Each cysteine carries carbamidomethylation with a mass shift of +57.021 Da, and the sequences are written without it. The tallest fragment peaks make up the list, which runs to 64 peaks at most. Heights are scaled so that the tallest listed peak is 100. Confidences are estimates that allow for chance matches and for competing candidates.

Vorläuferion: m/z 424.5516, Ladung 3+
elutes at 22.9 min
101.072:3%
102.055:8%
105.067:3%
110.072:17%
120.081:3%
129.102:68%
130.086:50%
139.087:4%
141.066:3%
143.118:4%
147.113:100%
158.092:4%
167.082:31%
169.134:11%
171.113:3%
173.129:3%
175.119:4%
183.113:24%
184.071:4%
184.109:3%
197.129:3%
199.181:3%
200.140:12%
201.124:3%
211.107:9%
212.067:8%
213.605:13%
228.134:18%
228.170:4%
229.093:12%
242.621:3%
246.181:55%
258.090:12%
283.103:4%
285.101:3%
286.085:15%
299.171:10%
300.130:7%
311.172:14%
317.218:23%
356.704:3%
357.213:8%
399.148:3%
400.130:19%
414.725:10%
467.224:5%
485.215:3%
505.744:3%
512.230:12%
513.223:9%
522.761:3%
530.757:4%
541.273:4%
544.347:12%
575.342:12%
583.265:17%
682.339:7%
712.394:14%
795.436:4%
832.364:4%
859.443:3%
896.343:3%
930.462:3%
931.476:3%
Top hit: LNNAM[Oxidation]H[Oxidation]ALEVK
Assignment confidence: 30%
Also possible: anything else 70%
What each peak is:
147.113: y1
246.181: y2
712.394: y6
356.704: y6++
522.761: y9++
228.134: b2
129.102: y1-H2O
130.086: y1-NH3
228.170: y2-H2O
357.213: y3-H2O
795.436: y7-CH4SO
211.107: b2-NH3
200.140: a2
300.130: internal NNA
467.224: internal H[Oxidation]ALE
485.215: internal M[Oxidation]H[Oxidation]AL
102.055: E immonium
110.072: H immonium

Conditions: The biological source of the sample is Dreissena polymorpha. Cleaved with trypsin. The experiment used Q Exactive HF as its mass spectrometer.